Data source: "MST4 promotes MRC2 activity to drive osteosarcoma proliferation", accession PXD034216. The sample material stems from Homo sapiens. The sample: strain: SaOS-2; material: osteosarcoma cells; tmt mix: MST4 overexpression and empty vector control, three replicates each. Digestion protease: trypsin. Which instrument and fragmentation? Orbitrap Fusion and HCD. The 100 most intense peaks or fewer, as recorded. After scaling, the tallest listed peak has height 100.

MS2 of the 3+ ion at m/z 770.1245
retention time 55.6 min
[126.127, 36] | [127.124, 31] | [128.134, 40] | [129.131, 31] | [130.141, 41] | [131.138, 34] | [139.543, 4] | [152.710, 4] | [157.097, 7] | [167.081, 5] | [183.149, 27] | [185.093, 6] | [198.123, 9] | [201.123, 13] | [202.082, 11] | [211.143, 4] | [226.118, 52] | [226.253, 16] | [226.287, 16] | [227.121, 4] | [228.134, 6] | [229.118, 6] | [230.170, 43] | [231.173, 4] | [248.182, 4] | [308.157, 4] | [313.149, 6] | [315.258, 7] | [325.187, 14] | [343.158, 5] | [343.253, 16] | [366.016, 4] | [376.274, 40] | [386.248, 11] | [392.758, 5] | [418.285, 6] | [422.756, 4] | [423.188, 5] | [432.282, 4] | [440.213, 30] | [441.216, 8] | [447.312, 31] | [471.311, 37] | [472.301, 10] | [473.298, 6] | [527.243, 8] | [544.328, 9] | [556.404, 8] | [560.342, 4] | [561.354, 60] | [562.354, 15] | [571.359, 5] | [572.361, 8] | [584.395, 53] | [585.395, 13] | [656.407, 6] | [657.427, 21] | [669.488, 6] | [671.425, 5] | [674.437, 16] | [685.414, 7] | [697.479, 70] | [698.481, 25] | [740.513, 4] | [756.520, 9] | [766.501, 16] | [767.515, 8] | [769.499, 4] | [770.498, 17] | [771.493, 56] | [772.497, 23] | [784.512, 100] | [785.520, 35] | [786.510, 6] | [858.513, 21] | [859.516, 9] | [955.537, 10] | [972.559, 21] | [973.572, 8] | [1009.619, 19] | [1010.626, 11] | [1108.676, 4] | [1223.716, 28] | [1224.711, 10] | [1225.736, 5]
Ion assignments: [(376.274, "y1"), (447.312, "y2"), (561.354, "y3"), (674.437, "y4"), (386.248, "y5++"), (972.559, "y7"), (343.253, "b1"), (471.311, "b2"), (584.395, "b3"), (697.479, "b4"), (784.512, "b5"), (1009.619, "b7"), (1223.716, "b9"), (544.328, "y3-NH3"), (955.537, "y7-NH3"), (766.501, "b5-H2O"), (315.258, "a1"), (556.404, "a3"), (669.488, "a4"), (756.520, "a5"), (157.097, "SP-CO internal"), (167.081, "SP-H2O internal"), (183.149, "PI-CO internal"), (185.093, "SP internal"), (198.123, "PQ-CO internal"), (201.123, "LS internal"), (202.082, "NS internal"), (211.143, "PI internal"), (226.118, "PQ internal"), (228.134, "QV internal"), (229.118, "DI internal"), (313.149, "SPQ internal"), (325.187, "PQV internal"), (343.158, "QVD internal"), (440.213, "PQVD internal"), (230.170, "whole tag"), (126.127, "reporter ion"), (127.124, "reporter ion"), (128.134, "reporter ion"), (129.131, "reporter ion"), (130.141, "reporter ion"), (131.138, "reporter ion"), (227.121, "PQ internal M+1"), (231.173, "whole tag M+1"), (441.216, "PQVD internal M+1"), (562.354, "y3 M+1"), (585.395, "b3 M+1"), (698.481, "b4 M+1"), (785.520, "b5 M+1"), (1010.626, "b7 M+1"), (1224.711, "b9 M+1")]
Proposed sequence: (tmt)-LQLLSPQVDINSPINAK(tmt), probability 99%
Modified residues: a TMT 6/10/11-plex tag on the N-terminus and a TMT 6/10/11-plex tag on K17
Elemental formula: C98[13C]8H180N24[15N]2O30
Mass error: -2.2 ppm
Explained intensity: 78%
Bond coverage: 13 of 16
Measured neutral mass: 2307.352 Da
Order not shown by the fragments: P6-Q7, V8-D9, N11-S12